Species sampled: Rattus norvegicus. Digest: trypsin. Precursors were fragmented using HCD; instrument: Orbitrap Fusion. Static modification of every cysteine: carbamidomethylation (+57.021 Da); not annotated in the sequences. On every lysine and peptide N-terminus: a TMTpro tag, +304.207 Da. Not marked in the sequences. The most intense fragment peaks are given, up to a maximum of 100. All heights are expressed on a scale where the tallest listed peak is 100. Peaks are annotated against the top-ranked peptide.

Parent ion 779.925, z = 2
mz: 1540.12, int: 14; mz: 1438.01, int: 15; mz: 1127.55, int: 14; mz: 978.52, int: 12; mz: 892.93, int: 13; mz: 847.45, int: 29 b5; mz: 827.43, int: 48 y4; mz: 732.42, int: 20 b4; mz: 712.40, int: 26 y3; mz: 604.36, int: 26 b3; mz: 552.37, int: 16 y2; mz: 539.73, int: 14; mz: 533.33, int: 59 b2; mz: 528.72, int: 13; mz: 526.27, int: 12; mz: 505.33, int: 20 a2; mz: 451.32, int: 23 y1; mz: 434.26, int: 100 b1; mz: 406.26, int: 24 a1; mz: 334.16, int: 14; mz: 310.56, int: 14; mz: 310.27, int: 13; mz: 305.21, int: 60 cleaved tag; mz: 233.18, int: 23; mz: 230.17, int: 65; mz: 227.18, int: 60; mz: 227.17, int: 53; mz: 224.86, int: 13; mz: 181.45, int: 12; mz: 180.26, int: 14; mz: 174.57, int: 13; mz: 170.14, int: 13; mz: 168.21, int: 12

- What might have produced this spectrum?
  #1 EVAQDCTK 99%

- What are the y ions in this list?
  y1, y2, y3 and y4.

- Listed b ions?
  b1, b2, b3, b4 and b5.